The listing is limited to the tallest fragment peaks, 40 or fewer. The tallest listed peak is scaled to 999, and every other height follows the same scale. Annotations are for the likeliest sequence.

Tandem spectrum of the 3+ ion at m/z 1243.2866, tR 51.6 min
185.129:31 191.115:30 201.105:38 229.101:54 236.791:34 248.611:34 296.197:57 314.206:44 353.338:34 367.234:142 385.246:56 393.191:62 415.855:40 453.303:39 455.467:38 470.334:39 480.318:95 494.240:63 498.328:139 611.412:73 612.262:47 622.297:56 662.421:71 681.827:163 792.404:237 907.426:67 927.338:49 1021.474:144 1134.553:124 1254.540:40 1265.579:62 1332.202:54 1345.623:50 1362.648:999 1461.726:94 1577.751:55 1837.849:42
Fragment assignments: y3+ 393.191, y4+ 494.240, y5+ 622.297, y7+ 792.404, y8+ 907.426, y9+ 1021.474, y10+ 1134.553, y12+ 1362.648, y12++ 681.827, y13+ 1461.726, b2+ 185.129, b4+ 385.246, b5+ 498.328, b6+ 611.412, y12-NH3+ 1345.623, b4-H2O+ 367.234, b5-H2O+ 480.318, a5+ 470.334, int. PM-CO 201.105, int. PM 229.101, int. LSL-H2O 296.197, int. LSL 314.206
Match: LALSLISLTEASKDTYATDASDVPMLNDGLQTMSR [good, 90%]
PTMs: none
Elemental formula: C158H263N41O58S2
Precursor error: +1.3 ppm
Cleavages seen: 13 of 34
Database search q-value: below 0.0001
Protein match: Sorting nexin MVP1 (CTHT_0072190, G0SFU7)
Protein positions: 532-566
Species: Chaetomium thermophilum
Measured neutral mass: 3726.838 Da

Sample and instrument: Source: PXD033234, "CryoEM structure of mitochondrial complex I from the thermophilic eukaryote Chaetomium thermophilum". Source species: Thermochaetoides thermophila. Mitochondrial complex I was purified from the thermophilic fungus Chaetomium thermophilum for a cryo-EM structure study. A single proteomic run checks the protein composition of the purified complex. Recorded for this sample: material: purified mitochondrial complex I. Digestion was done with trypsin. Which instrument and fragmentation? Orbitrap Fusion Lumos and HCD.